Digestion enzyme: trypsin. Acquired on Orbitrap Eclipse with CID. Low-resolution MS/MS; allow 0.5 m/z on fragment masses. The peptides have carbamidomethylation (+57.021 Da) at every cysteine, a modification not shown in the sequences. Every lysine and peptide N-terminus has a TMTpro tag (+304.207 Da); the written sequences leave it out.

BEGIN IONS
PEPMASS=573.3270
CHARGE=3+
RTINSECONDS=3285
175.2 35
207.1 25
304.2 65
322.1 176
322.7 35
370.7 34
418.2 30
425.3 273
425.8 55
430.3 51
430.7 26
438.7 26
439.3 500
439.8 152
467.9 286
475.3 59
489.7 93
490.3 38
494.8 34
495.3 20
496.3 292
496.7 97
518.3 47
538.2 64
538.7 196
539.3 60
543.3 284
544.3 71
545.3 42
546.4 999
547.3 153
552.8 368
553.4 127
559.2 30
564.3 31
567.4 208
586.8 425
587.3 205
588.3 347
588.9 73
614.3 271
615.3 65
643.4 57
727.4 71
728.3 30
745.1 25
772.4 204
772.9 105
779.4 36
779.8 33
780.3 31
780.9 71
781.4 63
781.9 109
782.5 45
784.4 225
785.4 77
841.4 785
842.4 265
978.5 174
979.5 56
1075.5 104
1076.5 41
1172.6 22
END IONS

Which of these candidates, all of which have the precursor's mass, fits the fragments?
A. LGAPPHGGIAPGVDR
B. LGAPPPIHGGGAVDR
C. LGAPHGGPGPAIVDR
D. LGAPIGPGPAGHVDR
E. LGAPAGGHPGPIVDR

The answer is A, LGAPPHGGIAPGVDR. Matched b and y ions per candidate: 22 for A, 13 for B, 13 for C, 10 for D and 10 for E.

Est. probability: 0.99
Ions assigned: [(175.2, "y1"), (543.3, "y5"), (614.3, "y6"), (727.4, "y7"), (784.4, "y8"), (841.4, "y9"), (978.5, "y10"), (489.7, "y10²⁺"), (1075.5, "y11"), (538.7, "y11²⁺"), (1172.6, "y12"), (586.8, "y12²⁺"), (418.2, "b1"), (475.3, "b2"), (546.4, "b3"), (643.4, "b4"), (439.3, "b6²⁺"), (467.9, "b7²⁺"), (496.3, "b8²⁺"), (552.8, "b9²⁺"), (588.3, "b10²⁺"), (772.4, "b14²⁺"), (518.3, "a3"), (567.4, "precursor-H2O³⁺"), (544.3, "y5 M+1"), (547.3, "b3 M+1"), (615.3, "y6 M+1"), (728.3, "y7 M+1"), (785.4, "y8 M+1"), (842.4, "y9 M+1"), (979.5, "y10 M+1"), (1076.5, "y11 M+1")]